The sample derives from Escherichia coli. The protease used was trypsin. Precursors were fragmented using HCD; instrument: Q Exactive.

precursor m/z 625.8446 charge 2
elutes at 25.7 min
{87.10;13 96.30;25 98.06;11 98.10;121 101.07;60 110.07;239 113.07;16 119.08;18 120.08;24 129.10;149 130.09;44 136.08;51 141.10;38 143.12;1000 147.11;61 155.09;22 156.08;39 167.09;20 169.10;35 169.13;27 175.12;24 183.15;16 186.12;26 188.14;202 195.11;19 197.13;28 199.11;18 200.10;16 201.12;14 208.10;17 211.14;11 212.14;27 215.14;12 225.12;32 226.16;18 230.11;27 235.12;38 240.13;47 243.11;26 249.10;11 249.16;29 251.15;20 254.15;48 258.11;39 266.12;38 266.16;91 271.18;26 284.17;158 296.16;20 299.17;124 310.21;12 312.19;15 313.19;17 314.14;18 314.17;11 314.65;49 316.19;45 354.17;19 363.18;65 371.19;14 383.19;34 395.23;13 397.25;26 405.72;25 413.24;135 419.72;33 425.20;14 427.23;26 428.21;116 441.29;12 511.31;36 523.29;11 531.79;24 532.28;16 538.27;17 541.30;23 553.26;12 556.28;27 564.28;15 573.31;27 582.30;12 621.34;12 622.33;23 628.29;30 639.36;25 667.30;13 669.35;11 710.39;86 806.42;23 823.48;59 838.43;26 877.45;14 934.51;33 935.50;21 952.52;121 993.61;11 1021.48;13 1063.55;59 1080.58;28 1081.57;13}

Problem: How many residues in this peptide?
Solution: Number of residues: 10.

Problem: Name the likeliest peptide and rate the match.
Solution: [+57.0215]-IQELAQNIHK
Confidence: probable
Other contenders: none

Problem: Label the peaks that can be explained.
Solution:
101.07  imm(Q)
110.07  imm(H)
129.10  y1-H2O
130.09  y1-NH3
143.12  a1
147.11  y1
200.10  internal-AQ
230.11  internal-QE-CO
243.11  internal-QN
251.15  internal-IH
258.11  internal-QE
266.16  y2-H2O
271.18  a2
284.17  y2
296.16  internal-ELA-H2O
299.17  b2
314.17  internal-ELA
371.19  internal-QEL
397.25  y3
427.23  internal-LAQN
428.21  b3
523.29  b4-H2O
531.79  y9-H2O 2+
532.28  y9-NH3 2+
541.30  b4
622.33  y5-NH3
639.36  y5
710.39  y6
823.48  y7
934.51  y8-H2O
952.52  y8
1063.55  y9-NH3
1080.58  y9

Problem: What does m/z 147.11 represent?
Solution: m/z 147.11 corresponds to y1, i.e. the last residue (K), charge 1+.